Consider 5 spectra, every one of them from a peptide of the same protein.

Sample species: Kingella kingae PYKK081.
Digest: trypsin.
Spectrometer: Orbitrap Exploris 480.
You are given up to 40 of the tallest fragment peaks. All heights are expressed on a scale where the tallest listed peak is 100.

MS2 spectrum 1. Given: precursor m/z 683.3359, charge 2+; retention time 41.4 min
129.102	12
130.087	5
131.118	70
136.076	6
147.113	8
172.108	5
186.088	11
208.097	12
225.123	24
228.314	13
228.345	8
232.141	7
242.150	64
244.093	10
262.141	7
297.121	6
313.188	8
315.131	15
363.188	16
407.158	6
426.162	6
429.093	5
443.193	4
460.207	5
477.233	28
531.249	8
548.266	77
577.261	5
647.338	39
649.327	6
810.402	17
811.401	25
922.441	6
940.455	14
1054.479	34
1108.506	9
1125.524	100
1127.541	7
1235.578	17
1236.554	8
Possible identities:
1. LQANEYVANTDK - firm
Fragment annotation:
- 129.102: y1-H2O+
- 130.087: y1-NH3+
- 136.076: immonium Y
- 147.113: y1+
- 186.088: int AN
- 225.123: b2-NH3+
- 242.150: b2+
- 244.093: int NE
- 262.141: y2+
- 297.121: int ANE-H2O
- 313.188: b3+
- 315.131: int ANE
- 363.188: y3+
- 407.158: int NEY
- 443.193: int QANE
- 460.207: y4-NH3+
- 477.233: y4+
- 548.266: y5+
- 647.338: y6+
- 810.402: y7+

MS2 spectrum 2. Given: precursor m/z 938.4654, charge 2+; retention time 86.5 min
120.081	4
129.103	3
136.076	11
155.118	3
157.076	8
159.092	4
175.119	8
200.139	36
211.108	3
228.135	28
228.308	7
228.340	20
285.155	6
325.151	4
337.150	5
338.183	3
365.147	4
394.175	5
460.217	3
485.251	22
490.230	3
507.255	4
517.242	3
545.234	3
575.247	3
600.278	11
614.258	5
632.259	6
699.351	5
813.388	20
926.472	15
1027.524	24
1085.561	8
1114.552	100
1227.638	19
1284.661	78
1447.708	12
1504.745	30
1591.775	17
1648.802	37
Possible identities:
1. NLGSGYGISTLNVDFYR - firm
Fragment annotation:
- 120.081: immonium F
- 136.076: immonium Y
- 175.119: y1+
- 200.139: a2+
- 211.108: b2-NH3+
- 228.135: b2+
- 285.155: b3+
- 338.183: y2+
- 365.147: int GSGY
- 485.251: y3+
- 575.247: b6-NH3+
- 600.278: y4+
- 699.351: y5+
- 813.388: y6+
- 926.472: y7+
- 1027.524: y8+
- 1114.552: y9+
- 1227.638: y10+
- 1284.661: y11+
- 1504.745: y13+
- 1591.775: y14+
- 1648.802: y15+

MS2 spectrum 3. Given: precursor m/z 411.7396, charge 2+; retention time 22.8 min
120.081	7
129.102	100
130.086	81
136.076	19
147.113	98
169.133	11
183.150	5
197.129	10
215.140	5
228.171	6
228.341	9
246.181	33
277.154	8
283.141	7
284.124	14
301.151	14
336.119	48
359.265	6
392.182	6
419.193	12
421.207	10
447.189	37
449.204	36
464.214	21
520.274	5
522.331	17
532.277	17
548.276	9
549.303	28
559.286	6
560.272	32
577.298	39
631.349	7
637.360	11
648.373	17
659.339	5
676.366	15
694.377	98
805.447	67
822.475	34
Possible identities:
1. KGDYLVK - firm
Fragment annotation:
- 129.102: y1-H2O+
- 130.086: y1-NH3+
- 136.076: immonium Y
- 147.113: y1+
- 228.171: y2-H2O+
- 246.181: y2+
- 277.154: int YL
- 283.141: b3-H2O+
- 284.124: b3-NH3+
- 301.151: b3+
- 336.119: int GDY
- 359.265: y3+
- 392.182: int DYL
- 447.189: b4-NH3+
- 449.204: int GDYL
- 464.214: b4+
- 522.331: y4+
- 549.303: a5+
- 559.286: b5-H2O+
- 560.272: b5-NH3+
- 577.298: b5+
- 637.360: y5+
- 648.373: a6+
- 659.339: b6-NH3+
- 676.366: b6+
- 694.377: y6+
- 822.475: prec+

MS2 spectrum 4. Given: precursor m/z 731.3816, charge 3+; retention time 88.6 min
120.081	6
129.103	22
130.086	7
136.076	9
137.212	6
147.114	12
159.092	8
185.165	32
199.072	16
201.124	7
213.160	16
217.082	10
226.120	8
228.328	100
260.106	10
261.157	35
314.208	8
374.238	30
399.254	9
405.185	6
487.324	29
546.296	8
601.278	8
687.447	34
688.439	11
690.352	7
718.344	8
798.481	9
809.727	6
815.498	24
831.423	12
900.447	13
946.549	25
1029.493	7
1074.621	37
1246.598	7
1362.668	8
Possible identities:
1. IVSVM[Oxidation]DGISEAGAMQSIILNK - firm
Fragment annotation:
- 129.103: y1-H2O+
- 130.086: y1-NH3+
- 147.114: y1+
- 185.165: a2+
- 199.072: int SE-H2O
- 201.124: int IS
- 213.160: b2+
- 217.082: int SE
- 260.106: int MQ
- 261.157: y2+
- 314.208: int SII
- 374.238: y3+
- 399.254: b4+
- 487.324: y4+
- 546.296: b5+
- 687.447: y6+
- 690.352: a7+
- 718.344: b7+
- 798.481: y7-NH3+
- 815.498: y7+
- 831.423: b8+
- 900.447: b9-H2O+
- 946.549: y8+
- 1029.493: b10-H2O+
- 1246.598: b13+

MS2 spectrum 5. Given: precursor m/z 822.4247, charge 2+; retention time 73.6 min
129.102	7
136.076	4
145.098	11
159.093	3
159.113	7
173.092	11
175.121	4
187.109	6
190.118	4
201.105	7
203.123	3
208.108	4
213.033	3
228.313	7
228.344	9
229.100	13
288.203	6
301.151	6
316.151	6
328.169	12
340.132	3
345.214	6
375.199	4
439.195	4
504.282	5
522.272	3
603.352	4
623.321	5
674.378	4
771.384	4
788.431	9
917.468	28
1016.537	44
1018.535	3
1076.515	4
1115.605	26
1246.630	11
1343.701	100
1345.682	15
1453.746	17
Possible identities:
1. TAQPMVVENAVSEIR - firm
Fragment annotation:
- 145.098: a2+
- 159.113: int VS-CO
- 173.092: b2+
- 175.121: y1+
- 187.109: int VS
- 201.105: int PM-CO
- 229.100: int PM
- 288.203: y2+
- 301.151: b3+
- 316.151: int VSE
- 328.169: int PMV
- 504.282: y4+
- 603.352: y5+
- 674.378: y6+
- 788.431: y7+
- 917.468: y8+
- 1016.537: y9+
- 1115.605: y10+
- 1343.701: y12+
- 1453.746: y13-H2O+

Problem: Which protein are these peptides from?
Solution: LysM domain/BON superfamily protein (NCTC10529_01113, A0AAX2J3G1).

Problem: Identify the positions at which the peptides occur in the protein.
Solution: NLGSGYGISTLNVDFYR (109-125), LQANEYVANTDK (221-232), TAQPMVVENAVSEIR (239-253), KGDYLVK (254-260), IVSVMDGISEAGAMQSIILNK (283-303).

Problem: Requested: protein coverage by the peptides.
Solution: 72 of 396 residues covered (18%).